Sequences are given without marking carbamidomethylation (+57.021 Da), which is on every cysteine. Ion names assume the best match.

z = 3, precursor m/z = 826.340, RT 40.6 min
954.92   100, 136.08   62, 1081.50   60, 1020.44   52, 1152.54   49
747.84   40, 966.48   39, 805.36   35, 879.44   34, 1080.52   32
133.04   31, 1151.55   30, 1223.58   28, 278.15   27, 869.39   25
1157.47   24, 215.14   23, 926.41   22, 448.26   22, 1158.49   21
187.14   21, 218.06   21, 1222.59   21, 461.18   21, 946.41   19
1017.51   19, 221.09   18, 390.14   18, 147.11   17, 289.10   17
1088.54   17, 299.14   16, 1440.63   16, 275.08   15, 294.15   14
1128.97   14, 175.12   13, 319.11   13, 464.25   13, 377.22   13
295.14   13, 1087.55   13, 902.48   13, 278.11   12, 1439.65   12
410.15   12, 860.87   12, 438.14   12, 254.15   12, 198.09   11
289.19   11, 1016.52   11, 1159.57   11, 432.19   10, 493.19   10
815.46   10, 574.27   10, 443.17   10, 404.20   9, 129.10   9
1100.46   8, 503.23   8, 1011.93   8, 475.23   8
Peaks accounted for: y(1) at 175.12; y(11)^2+ at 747.84; y(12)^2+ at 805.36; y(13)^2+ at 869.39; y(14)^2+ at 926.41; y(15)^2+ at 954.92; y(16)^2+ at 1020.44; y(17)^2+ at 1100.46; y(18)^2+ at 1128.97; y(19)^2+ at 1157.47; b(2) at 221.09; b(3) at 278.11; b(4) at 438.14; y(13)-NH3^2+ at 860.87; y(15)-NH3^2+ at 946.41; y(16)-NH3^2+ at 1011.93; a(4) at 410.15; int GGC at 275.08; Imm-C(cam) at 133.04; Imm-Y at 136.08
Candidate peptides:
#1 YGGCMGNQN(+0.98)NFENERECLQR (prob. 90%)
Elemental formula: C98H149N33O37S3
Share of listed intensity explained: 40%
Backbone bonds with an ion: 10 of 19
Source protein: Protein AMBP (LOC127370529, A0A8P4GKL5)
Residues: 267-286
Neutral mass: 2475.998 Da
Order taken from the database: N10-Q19

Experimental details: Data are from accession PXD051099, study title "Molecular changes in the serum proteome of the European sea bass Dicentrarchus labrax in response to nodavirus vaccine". The biological material was derived from Dicentrarchus labrax. Sample details: material: blood serum. Proteolysis: trypsin. Tandem mass spectra were obtained on Orbitrap Exploris 480.